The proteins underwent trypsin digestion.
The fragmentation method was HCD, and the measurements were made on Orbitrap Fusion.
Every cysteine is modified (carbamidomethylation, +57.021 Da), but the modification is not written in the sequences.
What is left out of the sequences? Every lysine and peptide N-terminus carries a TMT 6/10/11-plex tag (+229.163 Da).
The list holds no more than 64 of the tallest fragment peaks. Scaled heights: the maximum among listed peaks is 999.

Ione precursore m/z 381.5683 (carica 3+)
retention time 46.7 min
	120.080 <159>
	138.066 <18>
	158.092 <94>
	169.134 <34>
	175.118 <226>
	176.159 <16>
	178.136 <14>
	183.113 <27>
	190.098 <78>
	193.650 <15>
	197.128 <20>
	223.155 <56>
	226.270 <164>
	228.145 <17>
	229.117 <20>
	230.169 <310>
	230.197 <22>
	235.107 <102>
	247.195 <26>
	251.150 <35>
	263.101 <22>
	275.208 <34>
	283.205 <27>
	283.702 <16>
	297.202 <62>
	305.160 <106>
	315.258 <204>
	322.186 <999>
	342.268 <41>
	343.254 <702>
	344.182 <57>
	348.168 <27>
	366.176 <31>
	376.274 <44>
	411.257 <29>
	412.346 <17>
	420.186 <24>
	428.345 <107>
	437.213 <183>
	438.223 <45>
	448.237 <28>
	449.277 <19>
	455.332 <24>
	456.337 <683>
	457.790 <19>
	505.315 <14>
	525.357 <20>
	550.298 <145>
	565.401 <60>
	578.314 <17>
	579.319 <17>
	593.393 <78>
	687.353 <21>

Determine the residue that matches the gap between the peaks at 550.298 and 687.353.
They sit 137.055 apart, and that matches histidine (H) (residue mass 137.059).

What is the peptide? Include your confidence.
LLHIDFR 99%

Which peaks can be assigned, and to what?
175.118 is y1; 322.186 is y2; 437.213 is y3; 550.298 is y4; 687.353 is y5; 344.182 is y5^2; 343.254 is b1; 456.337 is b2; 593.393 is b3; 297.202 is b3^2; 411.257 is b5^2; 158.092 is y1-17; 305.160 is y2-17; 420.186 is y3-17; 315.258 is a1; 428.345 is a2; 565.401 is a3; 223.155 is internal-LH-28; 229.117 is internal-ID; 235.107 is internal-DF-28; 251.150 is internal-LH; 263.101 is internal-DF; 366.176 is internal-HID; 120.080 is F immonium; 230.169 is cleaved tag

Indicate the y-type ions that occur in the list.
y1, y2, y3, y4 and y5.

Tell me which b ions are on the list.
b1, b2, b3 and b5.

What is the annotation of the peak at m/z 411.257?
For m/z 411.257, the assignment is b5^2: the first 5 residues (LLHID), charge 2+.